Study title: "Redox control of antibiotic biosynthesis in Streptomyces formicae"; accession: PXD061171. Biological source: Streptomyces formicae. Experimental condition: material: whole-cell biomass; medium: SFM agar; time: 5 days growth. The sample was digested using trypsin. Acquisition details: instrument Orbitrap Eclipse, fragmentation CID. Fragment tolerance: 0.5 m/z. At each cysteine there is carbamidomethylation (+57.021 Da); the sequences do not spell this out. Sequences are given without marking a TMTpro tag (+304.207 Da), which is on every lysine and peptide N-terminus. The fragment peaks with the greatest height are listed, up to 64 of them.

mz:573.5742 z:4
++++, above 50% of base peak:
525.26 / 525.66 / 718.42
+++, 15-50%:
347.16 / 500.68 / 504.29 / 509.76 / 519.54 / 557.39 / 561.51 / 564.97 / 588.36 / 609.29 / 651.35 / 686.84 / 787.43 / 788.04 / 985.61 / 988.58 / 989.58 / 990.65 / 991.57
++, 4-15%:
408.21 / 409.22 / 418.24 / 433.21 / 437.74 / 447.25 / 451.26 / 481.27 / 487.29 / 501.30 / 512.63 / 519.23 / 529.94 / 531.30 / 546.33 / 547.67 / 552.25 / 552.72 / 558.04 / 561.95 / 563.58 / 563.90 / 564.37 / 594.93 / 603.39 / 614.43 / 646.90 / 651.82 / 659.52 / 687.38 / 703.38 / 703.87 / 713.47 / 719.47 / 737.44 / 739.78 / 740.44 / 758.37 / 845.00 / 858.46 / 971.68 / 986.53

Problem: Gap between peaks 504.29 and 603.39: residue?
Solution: Between the peaks lies a gap of 99.10, matching valine (V), for which the residue mass is 99.07.

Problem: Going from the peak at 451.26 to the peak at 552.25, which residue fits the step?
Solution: The gap amounts to 100.99; the matching residue is threonine (T) at residue mass 101.05.

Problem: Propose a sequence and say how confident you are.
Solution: AAGVDPALVHHYFGTK - 0.99

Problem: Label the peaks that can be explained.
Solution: 451.26 -> y1; 552.25 -> y2; 609.29 -> y3; 646.90 -> y8++; 703.38 -> y9++; 787.43 -> y11++; 525.26 -> y11+++; 845.00 -> y12++; 447.25 -> b2; 504.29 -> b3; 603.39 -> b4; 718.42 -> b5; 500.68 -> b8++; 686.84 -> b11++; 614.43 -> b15+++; 719.47 -> b5 isotope

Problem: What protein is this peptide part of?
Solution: TetR family transcriptional regulator (J4032_02815, A0ABY3WDE6), residues 52 to 67; the same sequence is also encoded elsewhere (other genes: 1).

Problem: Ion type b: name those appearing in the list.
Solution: b2, b3, b4, b5, b8, b11 and b15.

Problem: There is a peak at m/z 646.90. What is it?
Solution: Assignment for m/z 646.90: y8++, i.e. the last 8 residues (VHHYFGTK), charge 2+.